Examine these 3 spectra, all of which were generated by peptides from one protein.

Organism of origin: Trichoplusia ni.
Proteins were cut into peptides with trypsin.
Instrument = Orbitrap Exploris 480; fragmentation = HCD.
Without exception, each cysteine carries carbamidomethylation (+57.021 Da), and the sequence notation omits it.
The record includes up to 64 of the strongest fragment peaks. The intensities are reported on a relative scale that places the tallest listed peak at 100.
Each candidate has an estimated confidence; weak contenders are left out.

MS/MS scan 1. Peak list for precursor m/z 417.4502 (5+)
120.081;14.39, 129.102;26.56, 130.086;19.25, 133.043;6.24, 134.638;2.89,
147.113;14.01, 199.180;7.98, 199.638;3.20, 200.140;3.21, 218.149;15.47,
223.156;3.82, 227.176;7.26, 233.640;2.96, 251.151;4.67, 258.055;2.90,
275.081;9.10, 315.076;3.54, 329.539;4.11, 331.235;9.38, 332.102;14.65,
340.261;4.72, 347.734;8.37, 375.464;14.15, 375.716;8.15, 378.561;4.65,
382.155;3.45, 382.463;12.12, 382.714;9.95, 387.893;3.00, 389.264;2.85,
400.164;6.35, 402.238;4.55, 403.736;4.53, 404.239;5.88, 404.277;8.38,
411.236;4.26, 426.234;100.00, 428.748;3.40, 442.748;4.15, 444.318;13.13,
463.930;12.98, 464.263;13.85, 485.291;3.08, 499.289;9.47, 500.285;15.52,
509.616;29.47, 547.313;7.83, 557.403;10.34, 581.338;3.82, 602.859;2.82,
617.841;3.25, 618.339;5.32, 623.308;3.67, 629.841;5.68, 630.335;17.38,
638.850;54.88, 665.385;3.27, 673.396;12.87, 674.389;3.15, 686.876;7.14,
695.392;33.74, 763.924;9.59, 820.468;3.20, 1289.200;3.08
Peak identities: 147.11 [y1+ +K], 218.15 [y2+ +A], 331.24 [y3+ +L], 444.32 [y4+ +L], 557.40 [y5+ +L], 347.73 [y6++ +H], 404.28 [y7++ +L], 581.34 [b9++], 387.89 [b9+++], 638.85 [b10++ +D], 426.23 [b10+++], 695.39 [b11++ +L], 463.93 [b11+++], 763.92 [b12++ +H], 509.62 [b12+++], 820.47 [b13++ +L], 547.31 [b13+++], 129.10 [y1-H2O+], 130.09 [y1-NH3+], 200.14 [y2-H2O+], 442.75 [b7-NH3++], 499.29 [b8-NH3++], 629.84 [b10-H2O++], 630.34 [b10-NH3++], 686.88 [b11-NH3++], 199.18 [int LL-CO], 223.16 [int LH-CO], 227.18 [int LL], 251.15 [int LH], 340.26 [int LLL], 120.08 [imm. F], 464.26 [b11+++ 13C]
Proposed peptide: GRERRVFLFDLHLLLAK (99%)

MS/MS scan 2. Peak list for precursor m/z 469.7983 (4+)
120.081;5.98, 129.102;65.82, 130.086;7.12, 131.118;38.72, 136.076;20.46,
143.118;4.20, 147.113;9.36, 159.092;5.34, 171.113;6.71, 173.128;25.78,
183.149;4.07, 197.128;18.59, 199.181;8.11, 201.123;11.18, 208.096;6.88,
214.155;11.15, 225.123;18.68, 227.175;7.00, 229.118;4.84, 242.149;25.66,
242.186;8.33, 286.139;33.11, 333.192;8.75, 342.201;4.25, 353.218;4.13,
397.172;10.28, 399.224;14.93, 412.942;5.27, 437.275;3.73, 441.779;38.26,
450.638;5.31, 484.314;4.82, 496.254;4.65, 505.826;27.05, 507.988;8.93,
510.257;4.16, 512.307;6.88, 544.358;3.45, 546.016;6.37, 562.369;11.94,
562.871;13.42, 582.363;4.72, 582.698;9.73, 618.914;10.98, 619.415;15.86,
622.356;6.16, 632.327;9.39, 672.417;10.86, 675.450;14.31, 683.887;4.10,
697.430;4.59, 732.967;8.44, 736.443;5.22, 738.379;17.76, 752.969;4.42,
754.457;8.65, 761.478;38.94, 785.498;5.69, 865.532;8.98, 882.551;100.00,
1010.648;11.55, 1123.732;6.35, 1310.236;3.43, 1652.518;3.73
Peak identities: 147.11 [y1+ +K], 544.36 [y4+ +RIQ], 672.42 [y5+ +Q], 785.50 [y6+ +I], 882.55 [y7+ +P], 441.78 [y7++], 1010.65 [y8+ +K], 505.83 [y8++], 1123.73 [y9+ +I], 562.37 [y9++], 618.91 [y10++ +L], 412.94 [y10+++], 675.45 [y11++ +L], 450.64 [y11+++], 732.97 [y12++ +D], 761.48 [y13++ +G], 507.99 [y13+++], 242.15 [b2+ +LQ], 865.53 [b15++], 129.10 [y1-H2O+], 130.09 [y1-NH3+], 752.97 [y13-NH3++], 225.12 [b2-NH3+], 510.26 [b5-NH3+], 622.36 [b6-H2O+], 214.16 [a2+], 143.12 [int LG-CO], 171.11 [int LG], 199.18 [int LL-CO], 201.12 [int DL-CO], 227.18 [int LL], 229.12 [int DL], 242.19 [int IK], 286.14 [int LGD], 342.20 [int DLL], 399.22 [int LGDL], 736.44 [int PIQRIQ], 562.87 [y9++ 13C], 619.42 [y10++ 13C]
Proposed peptide: LQLGDLLIKPIQRIQK (99%)

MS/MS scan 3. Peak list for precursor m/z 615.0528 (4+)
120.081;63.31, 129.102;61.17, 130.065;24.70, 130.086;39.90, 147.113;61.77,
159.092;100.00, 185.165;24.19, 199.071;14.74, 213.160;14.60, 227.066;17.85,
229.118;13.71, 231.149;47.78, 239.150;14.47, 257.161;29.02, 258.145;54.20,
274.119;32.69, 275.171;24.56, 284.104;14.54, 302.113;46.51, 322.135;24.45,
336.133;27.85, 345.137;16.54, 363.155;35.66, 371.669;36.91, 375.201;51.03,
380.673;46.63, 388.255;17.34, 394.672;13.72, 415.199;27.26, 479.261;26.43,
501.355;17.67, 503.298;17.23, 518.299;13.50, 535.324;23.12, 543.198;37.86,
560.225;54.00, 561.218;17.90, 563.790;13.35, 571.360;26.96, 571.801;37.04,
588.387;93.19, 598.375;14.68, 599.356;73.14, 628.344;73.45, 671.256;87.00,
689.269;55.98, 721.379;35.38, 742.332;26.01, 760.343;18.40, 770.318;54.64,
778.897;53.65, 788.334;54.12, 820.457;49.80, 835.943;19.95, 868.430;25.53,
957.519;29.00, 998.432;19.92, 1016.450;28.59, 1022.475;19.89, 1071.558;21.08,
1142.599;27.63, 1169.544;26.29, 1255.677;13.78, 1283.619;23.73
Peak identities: 147.11 [y1+ +K], 275.17 [y2+ +Q], 388.26 [y3+ +L], 535.32 [y4+ +F], 820.46 [y7+ +GEV], 957.52 [y8+ +H], 479.26 [y8++], 1071.56 [y9+ +N], 1142.60 [y10+ +A], 571.80 [y10++], 1255.68 [y11+ +L], 628.34 [y11++], 721.38 [y12++ +W], 778.90 [y13++ +D], 689.27 [b5+], 345.14 [b5++], 788.33 [b6+ +V], 394.67 [b6++], 1016.45 [b8+ +LD], 129.10 [y1-H2O+], 130.09 [y1-NH3+], 257.16 [y2-H2O+], 258.15 [y2-NH3+], 518.30 [y4-NH3+], 227.07 [b2-H2O+], 543.20 [b4-H2O+], 671.26 [b5-H2O+], 336.13 [b5-H2O++], 770.32 [b6-H2O+], 998.43 [b8-H2O+], 742.33 [b12-NH3++], 760.34 [a6+], 185.17 [int VL-CO], 213.16 [int VL], 229.12 [int LD], 274.12 [int DW-CO], 302.11 [int DW], 415.20 [int LDW], 560.23 [int DCRQ], 120.08 [imm. F], 159.09 [imm. W]
Proposed peptide: EDCRQVLDWLANHGEVFLQK (99%)

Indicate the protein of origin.
Triple functional domain protein isoform X1 (LOC113504138, A0A7E5WN24).